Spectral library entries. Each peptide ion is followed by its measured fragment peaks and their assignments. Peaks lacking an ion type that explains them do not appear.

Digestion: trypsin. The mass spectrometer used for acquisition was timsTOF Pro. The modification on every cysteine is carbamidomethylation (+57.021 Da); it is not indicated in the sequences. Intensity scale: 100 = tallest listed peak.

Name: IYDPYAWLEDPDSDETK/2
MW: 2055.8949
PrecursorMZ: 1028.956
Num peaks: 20
277.150 1 b(2)+
392.179 3 b(3)+
489.232 1 b(4)+
579.261 3 y(5)+
624.301 2 a(5)+
631.321 2 internal PYAWL
652.295 4 b(5)+
723.336 19 b(6)+
791.338 11 y(7)+
881.420 2 a(7)+
906.365 9 y(8)+
909.412 13 b(7)+
1022.494 7 b(8)+
1035.405 5 y(9)+
1148.494 12 y(10)+
1334.569 6 y(11)+
1665.723 31 y(14)+
1780.750 17 y(15)+
1943.823 2 y(16)+
2056.897 100 precursor+
Estimated confidence: almost certain, 99%

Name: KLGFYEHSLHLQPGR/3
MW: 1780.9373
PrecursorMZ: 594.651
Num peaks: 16
329.188 22 y(3)+
457.252 38 y(4)+
514.282 14 y(9)-NH3++
551.950 12 y(14)+++
570.337 65 y(5)+
606.812 13 b(10)++
668.841 14 y(11)++
707.391 100 y(6)+
820.479 87 y(7)+
907.506 79 y(8)+
1044.566 78 y(9)+
1155.604 40 y(10)-H2O+
1173.609 31 y(10)+
1522.738 31 y(13)-H2O+
1540.767 77 y(13)+
1653.838 21 y(14)+
Estimated confidence: almost certain, 99%

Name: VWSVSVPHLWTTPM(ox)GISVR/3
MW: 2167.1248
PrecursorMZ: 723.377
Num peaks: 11
541.275 7 b(5)-H2O+
711.414 12 y(7)-CH4SO+
775.416 12 y(7)+
876.448 7 y(8)+
933.494 7 y(17)-NH3++
977.507 13 y(9)+
1276.666 8 y(11)+
1510.779 94 y(13)+
1696.880 18 y(15)+
1882.978 100 y(17)+
2069.069 19 y(18)+
Estimated confidence: almost certain, 99%

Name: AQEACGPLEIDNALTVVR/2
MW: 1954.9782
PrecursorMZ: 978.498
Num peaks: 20
329.142 3 b(3)+
400.181 2 b(4)+
474.303 6 y(4)+
560.215 8 b(5)+
658.418 2 y(6)+
670.381 5 y(12)++
772.460 3 y(7)+
814.426 2 y(15)++
814.925 3 y(15)++ iso1
827.372 4 b(8)+
887.491 9 y(8)+
956.413 4 b(9)+
1000.575 5 y(9)+
1069.502 4 b(10)+
1129.611 3 y(10)+
1339.766 2 y(12)+
1396.772 9 y(13)+
1556.828 2 y(14)+
1756.902 5 y(16)+
1955.980 100 precursor+
Estimated confidence: almost certain, 99%